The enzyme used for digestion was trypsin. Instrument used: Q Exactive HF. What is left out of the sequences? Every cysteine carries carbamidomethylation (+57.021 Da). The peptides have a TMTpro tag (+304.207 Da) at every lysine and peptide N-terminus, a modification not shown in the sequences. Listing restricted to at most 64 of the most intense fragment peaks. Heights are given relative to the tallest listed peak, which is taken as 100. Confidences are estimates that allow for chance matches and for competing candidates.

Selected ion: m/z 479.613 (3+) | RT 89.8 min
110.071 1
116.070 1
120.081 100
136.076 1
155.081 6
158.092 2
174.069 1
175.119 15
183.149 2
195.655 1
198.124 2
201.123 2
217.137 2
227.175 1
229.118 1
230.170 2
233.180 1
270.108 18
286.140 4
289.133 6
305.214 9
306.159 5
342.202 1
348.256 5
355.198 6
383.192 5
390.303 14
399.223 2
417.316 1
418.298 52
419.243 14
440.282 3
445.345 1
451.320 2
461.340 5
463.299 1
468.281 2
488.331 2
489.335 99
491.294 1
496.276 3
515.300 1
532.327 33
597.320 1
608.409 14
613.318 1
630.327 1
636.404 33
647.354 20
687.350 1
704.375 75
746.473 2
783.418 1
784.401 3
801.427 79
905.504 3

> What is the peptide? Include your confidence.
IAFPGDILMR, probability 99%

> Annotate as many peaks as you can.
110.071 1 ?
116.070 1 ?
120.081 100 imm F
136.076 1 ?
155.081 6 internal-PG
158.092 2 y1-NH3
174.069 1 ?
175.119 15 y1
183.149 2 ?
195.655 1 ?
198.124 2 ?
201.123 2 internal-DI-CO
217.137 2 ?
227.175 1 internal-IL
229.118 1 internal-DI
230.170 2 ?
233.180 1 ?
270.108 18 internal-PGD
286.140 4 internal-GDI
289.133 6 y2-NH3
305.214 9 intact tag
306.159 5 y2
342.202 1 internal-DIL
348.256 5 ?
355.198 6 ?
383.192 5 internal-PGDI
390.303 14 a1
399.223 2 internal-GDIL
417.316 1 ?
418.298 52 b1
419.243 14 y3
440.282 3 ?
445.345 1 ?
451.320 2 ?
461.340 5 a2
463.299 1 ?
468.281 2 ?
488.331 2 ?
489.335 99 b2
491.294 1 ?
496.276 3 internal-PGDIL
515.300 1 y4-NH3
532.327 33 y4
597.320 1 ?
608.409 14 a3
613.318 1 ?
630.327 1 y5-NH3
636.404 33 b3
647.354 20 y5
687.350 1 y6-NH3
704.375 75 y6
746.473 2 ?
783.418 1 y7-H2O
784.401 3 y7-NH3
801.427 79 y7
905.504 3 b6

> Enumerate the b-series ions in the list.
b1, b2, b3 and b6.